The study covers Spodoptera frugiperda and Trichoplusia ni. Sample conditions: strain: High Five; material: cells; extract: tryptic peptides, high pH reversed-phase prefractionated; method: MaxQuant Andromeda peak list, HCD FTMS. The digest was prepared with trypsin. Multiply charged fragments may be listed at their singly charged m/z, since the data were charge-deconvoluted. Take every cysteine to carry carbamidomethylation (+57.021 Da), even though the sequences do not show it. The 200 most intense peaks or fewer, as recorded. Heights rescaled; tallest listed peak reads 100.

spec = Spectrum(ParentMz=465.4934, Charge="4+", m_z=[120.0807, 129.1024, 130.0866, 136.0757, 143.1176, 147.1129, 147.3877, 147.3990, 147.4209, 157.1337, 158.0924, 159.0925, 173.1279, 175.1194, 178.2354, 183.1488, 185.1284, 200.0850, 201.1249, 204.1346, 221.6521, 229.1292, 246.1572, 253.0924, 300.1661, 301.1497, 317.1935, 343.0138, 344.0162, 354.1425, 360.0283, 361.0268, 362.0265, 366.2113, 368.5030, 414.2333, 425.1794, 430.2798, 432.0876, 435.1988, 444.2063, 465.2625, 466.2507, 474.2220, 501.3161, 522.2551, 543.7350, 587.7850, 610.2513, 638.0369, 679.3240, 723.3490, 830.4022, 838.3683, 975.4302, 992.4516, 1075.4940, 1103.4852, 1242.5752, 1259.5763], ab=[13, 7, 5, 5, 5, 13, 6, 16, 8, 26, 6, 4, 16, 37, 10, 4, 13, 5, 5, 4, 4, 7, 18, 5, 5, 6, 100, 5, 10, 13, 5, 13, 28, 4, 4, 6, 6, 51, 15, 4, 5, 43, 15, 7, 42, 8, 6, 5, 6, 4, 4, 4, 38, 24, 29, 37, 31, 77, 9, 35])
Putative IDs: {"TDHANALDHQVGVALAAR": "99%"}
PTMs: none; Formula: C78H127N27O26; Precursor mass error: -0.0 ppm; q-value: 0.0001; Protein match: Regulatory-associated protein of mTOR isoform X1 (LOC113508095, A0A7E5X127); Order taken from the database: T1-H3, N5-A6, V11-G12
Peak annotations: y1+ (175.1194), y2+ (246.1572), y3+ (317.1935), y4+ (430.2798), y5+ (501.3161), b3+ (354.1425), b4+ (425.1794), b6+ (610.2513), b7+ (723.3490), b8+ (838.3683), b9+ (975.4302), b10+ (1103.4852), b10+++ (368.5030), b12+ (1259.5763), y1-NH3+ (158.0924), y2-NH3+ (229.1292), y3-NH3+ (300.1661), b10-NH3++ (543.7350), a10+ (1075.4940), int AL-CO (157.1337), int AL (185.1284), int DH (253.0924)